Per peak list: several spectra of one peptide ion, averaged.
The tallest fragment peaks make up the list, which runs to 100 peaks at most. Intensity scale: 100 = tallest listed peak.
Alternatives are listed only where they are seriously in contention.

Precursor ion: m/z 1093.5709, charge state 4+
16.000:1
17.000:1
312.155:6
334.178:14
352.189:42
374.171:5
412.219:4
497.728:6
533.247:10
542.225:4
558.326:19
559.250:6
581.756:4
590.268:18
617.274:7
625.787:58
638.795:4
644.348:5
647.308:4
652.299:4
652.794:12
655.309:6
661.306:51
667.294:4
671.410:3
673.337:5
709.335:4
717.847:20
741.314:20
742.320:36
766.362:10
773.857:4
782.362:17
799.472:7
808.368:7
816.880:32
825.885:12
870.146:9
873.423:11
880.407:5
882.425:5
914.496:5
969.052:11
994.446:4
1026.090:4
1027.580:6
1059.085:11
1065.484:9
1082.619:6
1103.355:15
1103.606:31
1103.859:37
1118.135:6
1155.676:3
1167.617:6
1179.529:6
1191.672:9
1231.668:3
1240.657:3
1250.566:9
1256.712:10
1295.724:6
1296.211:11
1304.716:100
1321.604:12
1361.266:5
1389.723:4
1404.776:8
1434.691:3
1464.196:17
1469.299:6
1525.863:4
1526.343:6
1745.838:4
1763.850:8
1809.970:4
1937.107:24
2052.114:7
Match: HHQTYVNNANAALESLPEFANLPVEELITKLDQLPADKK [99%]
Calculated mass: 4370.2547 Da
Explained intensity: 66%
Cleavages seen: 23 of 38
Source protein: Superoxide dismutase [Mn] (sodA, P00448)
Order not fixed by the main ion series: H1-Y5, P17-E18, N21-L22, P23-I28, P35-K39
Ions assigned: 558.326 y5, 671.410 y6 +L, 799.472 y7 +Q, 914.496 y8 +D, 1027.580 y9 +L, 1155.676 y10 +K, 1256.712 y11 +T, 1937.107 y17, 969.052 y17^2, 1082.619 y19^2 +NL, 1118.135 y20^2 +A, 1191.672 y21^2 +F, 1304.716 y23^2 +PE, 870.146 y23^3, 1361.266 y24^2 +L, 1404.776 y25^2 +S, 1469.299 y26^2 +E, 667.294 b5, 766.362 b6 +V, 880.407 b7 +N, 994.446 b8 +N, 497.728 b8^2, 1065.484 b9 +A, 533.247 b9^2, 1179.529 b10 +N, 590.268 b10^2, 1250.566 b11 +A, 625.787 b11^2, 1321.604 b12 +A, 661.306 b12^2, 1434.691 b13 +L, 717.847 b13^2, 782.362 b14^2 +E, 825.885 b15^2 +S, 1763.850 b16 +L, 882.425 b16^2, 1296.211 y23-NH3^2, 581.756 b10-NH3^2, 617.274 b11-NH3^2, 652.299 b12-H2O^2, 652.794 b12-NH3^2, 709.335 b13-NH3^2, 773.857 b14-NH3^2, 816.880 b15-H2O^2, 1745.838 b16-H2O, 873.423 b16-H2O^2, 374.171 int PEF, 412.219 int PADK, 559.250 int PEFAN

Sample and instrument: The sample was obtained from Escherichia coli. Fragmentation was done with HCD.